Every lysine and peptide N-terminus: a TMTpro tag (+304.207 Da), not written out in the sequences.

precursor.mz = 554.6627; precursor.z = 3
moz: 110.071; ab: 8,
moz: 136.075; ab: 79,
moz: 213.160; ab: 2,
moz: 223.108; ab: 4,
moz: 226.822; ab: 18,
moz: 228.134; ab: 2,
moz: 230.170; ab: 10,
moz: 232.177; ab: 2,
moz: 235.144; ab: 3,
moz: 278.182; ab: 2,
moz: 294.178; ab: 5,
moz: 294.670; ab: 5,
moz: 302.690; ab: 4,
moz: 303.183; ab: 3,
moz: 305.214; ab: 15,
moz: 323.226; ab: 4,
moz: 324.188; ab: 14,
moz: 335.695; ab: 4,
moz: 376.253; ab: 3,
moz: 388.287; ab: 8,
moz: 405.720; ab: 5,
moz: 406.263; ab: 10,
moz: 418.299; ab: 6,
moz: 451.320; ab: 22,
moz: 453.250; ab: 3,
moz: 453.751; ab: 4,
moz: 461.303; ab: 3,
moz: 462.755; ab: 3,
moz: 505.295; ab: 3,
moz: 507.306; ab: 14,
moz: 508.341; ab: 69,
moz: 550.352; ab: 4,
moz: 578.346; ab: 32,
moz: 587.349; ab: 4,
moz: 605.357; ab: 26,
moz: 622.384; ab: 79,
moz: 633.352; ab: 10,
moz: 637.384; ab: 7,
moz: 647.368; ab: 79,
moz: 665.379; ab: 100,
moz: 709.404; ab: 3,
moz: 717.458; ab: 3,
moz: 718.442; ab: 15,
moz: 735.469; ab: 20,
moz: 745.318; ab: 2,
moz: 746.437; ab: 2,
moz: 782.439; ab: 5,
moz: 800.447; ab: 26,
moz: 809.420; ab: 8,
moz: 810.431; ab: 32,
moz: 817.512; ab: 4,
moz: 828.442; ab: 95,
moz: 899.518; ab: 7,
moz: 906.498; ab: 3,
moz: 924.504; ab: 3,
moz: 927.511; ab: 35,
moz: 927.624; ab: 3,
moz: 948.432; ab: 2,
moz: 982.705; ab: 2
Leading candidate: TTASYVINGK - 0.99
Elemental formula: C62[13C]14H126N14[15N]4O22
Calculated monoisotopic mass: 1660.9645 Da
Error: +1.1 ppm
Matched intensity: 82%
Backbone bonds with an ion: 9 of 9
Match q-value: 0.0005
Observed mass: 1660.966 Da
Residues whose order the peaks leave open: none
Peaks accounted for:
| m/z | ion |
|---|---|
| 665.379 | b4 |
| 828.442 | b5 |
| 622.384 | y3 |
| 647.368 | b4-H2O |
| 136.075 | imm Y |
| 508.341 | y2 |
| 927.511 | b6 |
| 578.346 | b3 |
| 810.431 | b5-H2O |
| 800.447 | a5 |
| 605.357 | y3-NH3 |
| 451.320 | y1 |
| 735.469 | y4 |
| 305.214 | whole tag |
| 718.442 | y4-NH3 |
| 507.306 | b2 |
| 406.263 | b1 |
| 899.518 | a6 |
| 637.384 | a4 |
| 550.352 | a3 |
| 817.512 | y5-NH3 |
| 303.183 | y3-NH3++ |
| 717.458 | y4-H2O |
| 213.160 | int(VI) |
| 228.134 | int(IN) |

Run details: Cleavage enzyme: trypsin. For these measurements the instrument was Orbitrap Fusion Lumos.